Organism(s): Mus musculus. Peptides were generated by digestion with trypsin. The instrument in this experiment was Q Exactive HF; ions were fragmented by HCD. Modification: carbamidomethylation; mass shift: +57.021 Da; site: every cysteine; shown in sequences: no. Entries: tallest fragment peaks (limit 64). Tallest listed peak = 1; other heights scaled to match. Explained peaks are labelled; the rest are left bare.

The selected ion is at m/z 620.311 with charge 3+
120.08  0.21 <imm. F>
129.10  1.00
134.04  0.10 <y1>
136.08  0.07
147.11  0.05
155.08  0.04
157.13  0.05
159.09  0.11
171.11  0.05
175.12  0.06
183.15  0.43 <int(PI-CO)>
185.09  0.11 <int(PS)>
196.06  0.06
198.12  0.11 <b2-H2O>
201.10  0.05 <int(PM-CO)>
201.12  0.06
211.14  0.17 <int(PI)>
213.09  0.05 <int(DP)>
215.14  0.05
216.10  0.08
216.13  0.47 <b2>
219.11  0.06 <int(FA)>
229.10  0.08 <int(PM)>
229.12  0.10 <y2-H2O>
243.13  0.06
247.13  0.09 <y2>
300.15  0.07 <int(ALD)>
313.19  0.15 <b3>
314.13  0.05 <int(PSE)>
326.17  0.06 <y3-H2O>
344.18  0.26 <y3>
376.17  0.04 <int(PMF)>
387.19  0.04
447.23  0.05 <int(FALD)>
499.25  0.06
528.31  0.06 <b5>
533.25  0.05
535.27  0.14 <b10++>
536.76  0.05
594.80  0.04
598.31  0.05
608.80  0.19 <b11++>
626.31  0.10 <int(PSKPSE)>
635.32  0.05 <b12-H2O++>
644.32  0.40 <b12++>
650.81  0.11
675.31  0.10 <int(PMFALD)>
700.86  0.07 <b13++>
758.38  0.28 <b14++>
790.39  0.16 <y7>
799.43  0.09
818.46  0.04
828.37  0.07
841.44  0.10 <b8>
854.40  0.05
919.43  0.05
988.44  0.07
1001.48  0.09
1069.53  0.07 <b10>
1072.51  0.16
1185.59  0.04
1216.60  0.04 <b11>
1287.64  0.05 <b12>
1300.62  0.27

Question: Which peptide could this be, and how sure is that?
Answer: SKPSKPSEPMFALDPID
Probability: 99%

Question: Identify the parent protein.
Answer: Titin (Ttn, A2ASS6), residues 23131 to 23147.

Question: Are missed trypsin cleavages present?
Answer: No missed sites.

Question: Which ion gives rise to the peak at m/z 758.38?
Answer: m/z 758.38 is labelled b14++, which refers to the first 14 residues (SKPSKPSEPMFALD), charge 2+.